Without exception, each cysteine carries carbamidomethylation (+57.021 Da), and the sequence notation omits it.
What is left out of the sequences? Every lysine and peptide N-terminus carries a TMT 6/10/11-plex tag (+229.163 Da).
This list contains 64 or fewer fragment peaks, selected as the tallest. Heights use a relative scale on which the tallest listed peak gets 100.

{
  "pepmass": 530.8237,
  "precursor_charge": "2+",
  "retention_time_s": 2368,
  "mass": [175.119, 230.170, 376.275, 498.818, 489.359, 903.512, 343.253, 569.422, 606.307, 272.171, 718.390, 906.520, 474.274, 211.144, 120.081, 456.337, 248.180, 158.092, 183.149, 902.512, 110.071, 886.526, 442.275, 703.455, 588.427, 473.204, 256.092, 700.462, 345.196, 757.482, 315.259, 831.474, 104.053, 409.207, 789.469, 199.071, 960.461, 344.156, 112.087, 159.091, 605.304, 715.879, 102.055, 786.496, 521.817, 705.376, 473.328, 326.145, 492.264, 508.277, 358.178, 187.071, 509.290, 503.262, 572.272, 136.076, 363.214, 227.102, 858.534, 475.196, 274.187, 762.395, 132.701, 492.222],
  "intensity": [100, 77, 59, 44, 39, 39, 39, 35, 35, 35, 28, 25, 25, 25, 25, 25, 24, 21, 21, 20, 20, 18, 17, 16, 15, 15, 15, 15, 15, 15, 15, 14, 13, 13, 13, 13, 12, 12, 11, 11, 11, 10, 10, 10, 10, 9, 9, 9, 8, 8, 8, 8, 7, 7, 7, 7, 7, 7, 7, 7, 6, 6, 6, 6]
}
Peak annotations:
102.055,imm. E
104.053,imm. M
112.087,imm. R-17
158.092,y(1)-17
175.119,y(1)
230.170,whole tag
315.259,a(1)
343.253,b(1)
344.156,y(3)-17
456.337,b(2)
475.196,y(4)-17
492.222,y(4)
521.817,parent-18^2+
569.422,b(3)
605.304,y(5)
700.462,b(4)
718.390,y(6)
757.482,b(5)
858.534,a(6)
886.526,b(6)
ID: LILMGER
Certainty: 99%
Chemical formula: C44[13C]4H86N11[15N]O12S
Theoretical neutral mass: 1059.6313 Da
Precursor error: +1.4 ppm
Bonds covered: 6 of 6
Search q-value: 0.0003
From protein: Glycine/sarcosine/betaine reductase complex selenoprotein A (DQK91_08085, A0A6P1ZKB5)
Protein's organism: Oceanidesulfovibrio marinus
Precursor neutral mass: 1059.633 Da
Order taken from the database: none

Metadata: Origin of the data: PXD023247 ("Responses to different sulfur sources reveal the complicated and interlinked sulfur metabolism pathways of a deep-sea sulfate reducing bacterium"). The sample analysed here came from Oceanidesulfovibrio marinus. Protease: trypsin. Fragmentation by HCD; spectra measured on Q Exactive Plus.